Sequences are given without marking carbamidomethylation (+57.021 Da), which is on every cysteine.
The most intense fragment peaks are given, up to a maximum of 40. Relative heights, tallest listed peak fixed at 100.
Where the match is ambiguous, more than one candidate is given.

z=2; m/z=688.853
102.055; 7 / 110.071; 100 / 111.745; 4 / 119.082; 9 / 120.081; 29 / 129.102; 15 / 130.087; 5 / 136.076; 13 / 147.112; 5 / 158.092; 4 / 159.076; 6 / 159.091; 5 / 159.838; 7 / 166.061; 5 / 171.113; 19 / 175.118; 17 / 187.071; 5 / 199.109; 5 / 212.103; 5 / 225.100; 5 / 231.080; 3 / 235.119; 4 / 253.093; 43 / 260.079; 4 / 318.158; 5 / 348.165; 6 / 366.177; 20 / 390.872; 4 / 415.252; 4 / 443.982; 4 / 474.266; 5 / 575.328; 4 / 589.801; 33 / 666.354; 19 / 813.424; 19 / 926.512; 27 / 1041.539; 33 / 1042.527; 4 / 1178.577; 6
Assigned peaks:
- y1, 175.12
- y6, 666.35
- y7, 813.42
- y8, 926.51
- y9, 1041.54
- y10, 1178.58
- y10²⁺, 589.80
- b2, 199.11
- y1-NH3, 158.09
- b3-H2O, 318.16
- a2, 171.11
- internal-HD-CO, 225.10
- internal-PH, 235.12
- internal-HD, 253.09
- internal-HDL, 366.18
- Imm-H, 110.07
- Imm-F, 120.08
Leading candidate: TPHDLFSSGLFR
Estimated confidence: near certain, 99%
Modified residues: none
Molecular formula: C63H93N17O18
Matched intensity: 75%
Bonds covered: 6 of 11
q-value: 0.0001
Protein's organism: Homo sapiens
Residues whose order the peaks leave open: T1-P2, S7-F11

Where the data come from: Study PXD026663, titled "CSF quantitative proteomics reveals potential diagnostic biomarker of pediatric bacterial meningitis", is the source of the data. Taxon: Homo sapiens. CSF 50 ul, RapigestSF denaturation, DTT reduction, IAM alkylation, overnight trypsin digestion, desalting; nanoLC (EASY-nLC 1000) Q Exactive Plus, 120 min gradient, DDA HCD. Sample details: material: cerebrospinal fluid. Enzyme: trypsin. Fragment m/z values are singly charged equivalents where a charge could be assigned, and as recorded otherwise.